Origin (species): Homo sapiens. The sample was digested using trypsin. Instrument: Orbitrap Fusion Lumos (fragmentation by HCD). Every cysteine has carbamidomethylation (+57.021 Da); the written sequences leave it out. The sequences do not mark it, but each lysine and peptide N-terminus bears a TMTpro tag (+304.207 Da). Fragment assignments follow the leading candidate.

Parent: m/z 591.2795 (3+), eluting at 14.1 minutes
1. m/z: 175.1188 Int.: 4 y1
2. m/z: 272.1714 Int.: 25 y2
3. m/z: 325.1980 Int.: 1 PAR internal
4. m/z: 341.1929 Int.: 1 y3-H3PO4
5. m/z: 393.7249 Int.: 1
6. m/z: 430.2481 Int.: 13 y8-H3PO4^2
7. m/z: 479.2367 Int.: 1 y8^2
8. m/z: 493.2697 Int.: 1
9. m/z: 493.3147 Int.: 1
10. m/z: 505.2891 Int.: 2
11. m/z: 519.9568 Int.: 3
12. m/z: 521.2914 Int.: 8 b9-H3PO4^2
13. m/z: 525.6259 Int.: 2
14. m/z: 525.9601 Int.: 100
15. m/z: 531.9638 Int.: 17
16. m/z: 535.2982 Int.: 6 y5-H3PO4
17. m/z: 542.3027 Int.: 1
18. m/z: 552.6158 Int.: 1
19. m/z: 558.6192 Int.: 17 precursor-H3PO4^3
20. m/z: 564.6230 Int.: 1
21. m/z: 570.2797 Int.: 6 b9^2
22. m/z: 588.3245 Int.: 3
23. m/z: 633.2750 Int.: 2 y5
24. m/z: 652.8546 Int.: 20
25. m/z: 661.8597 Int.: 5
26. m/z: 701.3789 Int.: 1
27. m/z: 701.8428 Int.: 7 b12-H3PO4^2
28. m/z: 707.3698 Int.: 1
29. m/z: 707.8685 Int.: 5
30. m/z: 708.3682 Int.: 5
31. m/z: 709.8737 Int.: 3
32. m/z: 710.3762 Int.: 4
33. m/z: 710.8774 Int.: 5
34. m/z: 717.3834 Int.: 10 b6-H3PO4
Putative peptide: SAGAGS(+79.97)PARPPS(+79.97)PR (more likely than not, 80%); else S(+79.97)AGAGSPARPPS(+79.97)PR (less likely, 10%)
The doubt is over which residue is modified.
Taxon: Homo sapiens